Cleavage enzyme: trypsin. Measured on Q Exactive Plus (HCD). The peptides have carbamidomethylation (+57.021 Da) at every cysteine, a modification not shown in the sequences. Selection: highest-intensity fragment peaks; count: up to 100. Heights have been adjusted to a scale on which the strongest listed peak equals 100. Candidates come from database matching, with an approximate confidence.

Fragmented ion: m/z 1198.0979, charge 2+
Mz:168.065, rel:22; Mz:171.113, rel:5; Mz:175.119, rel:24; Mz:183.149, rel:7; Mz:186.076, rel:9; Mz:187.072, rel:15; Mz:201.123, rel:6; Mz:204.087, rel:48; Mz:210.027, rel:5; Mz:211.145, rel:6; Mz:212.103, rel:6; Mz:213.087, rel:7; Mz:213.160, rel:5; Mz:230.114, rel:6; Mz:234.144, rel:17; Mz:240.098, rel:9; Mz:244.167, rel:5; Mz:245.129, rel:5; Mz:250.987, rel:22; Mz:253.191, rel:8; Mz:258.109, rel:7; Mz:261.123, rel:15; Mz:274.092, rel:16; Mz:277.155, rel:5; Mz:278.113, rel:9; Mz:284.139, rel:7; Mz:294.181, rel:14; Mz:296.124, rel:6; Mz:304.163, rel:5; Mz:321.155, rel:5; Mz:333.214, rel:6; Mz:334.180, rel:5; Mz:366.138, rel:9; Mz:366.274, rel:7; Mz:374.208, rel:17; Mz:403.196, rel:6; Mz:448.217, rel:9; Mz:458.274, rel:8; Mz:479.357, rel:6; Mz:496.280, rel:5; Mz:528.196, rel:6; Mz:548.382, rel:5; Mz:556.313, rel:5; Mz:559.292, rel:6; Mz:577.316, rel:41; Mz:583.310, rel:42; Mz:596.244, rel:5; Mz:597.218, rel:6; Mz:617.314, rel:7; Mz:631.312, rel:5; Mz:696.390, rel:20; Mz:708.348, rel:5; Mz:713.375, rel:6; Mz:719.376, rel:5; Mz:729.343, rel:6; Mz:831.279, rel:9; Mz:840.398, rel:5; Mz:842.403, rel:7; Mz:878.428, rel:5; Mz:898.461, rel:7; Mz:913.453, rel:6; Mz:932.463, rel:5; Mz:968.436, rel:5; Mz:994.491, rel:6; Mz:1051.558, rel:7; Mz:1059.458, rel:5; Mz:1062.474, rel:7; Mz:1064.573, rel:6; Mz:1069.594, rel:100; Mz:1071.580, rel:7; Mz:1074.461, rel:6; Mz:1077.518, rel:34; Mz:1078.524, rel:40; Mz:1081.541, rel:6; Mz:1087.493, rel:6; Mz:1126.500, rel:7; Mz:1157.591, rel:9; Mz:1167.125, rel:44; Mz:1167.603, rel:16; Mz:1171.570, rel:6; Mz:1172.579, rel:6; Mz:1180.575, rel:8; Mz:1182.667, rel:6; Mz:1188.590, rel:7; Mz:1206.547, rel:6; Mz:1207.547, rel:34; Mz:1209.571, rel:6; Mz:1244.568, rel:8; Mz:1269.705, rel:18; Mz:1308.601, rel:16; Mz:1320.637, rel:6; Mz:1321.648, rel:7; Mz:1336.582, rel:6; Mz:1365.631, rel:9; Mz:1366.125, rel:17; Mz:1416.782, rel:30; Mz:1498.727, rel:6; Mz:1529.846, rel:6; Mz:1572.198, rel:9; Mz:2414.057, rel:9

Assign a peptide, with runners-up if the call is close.
QEGETSSM[+15.9949]IFSIPYIISYVSK
Probability: 99%

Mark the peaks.
230.114 is a2, 234.144 is y2, 240.098 is b2-18, 258.109 is b2, 333.214 is y3, 374.208 is int(IPY), 496.280 is y4, 528.196 is b5-17, 583.310 is y5, 696.390 is y6, 1062.474 is b10-64, 1069.594 is y9, 1182.667 is y10, 1269.705 is y11, 1308.601 is b12-18, 1416.782 is y12, 1529.846 is y13

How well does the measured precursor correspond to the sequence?
m/z (calc) = 1198.0905; error = +6.2 ppm.

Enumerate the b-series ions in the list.
b2.

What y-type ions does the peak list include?
y2, y3, y4, y5, y6, y9, y10, y11, y12 and y13.

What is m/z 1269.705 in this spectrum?
That's y11 at m/z 1269.705, in other words the last 11 residues (SIPYIISYVSK), charge 1+.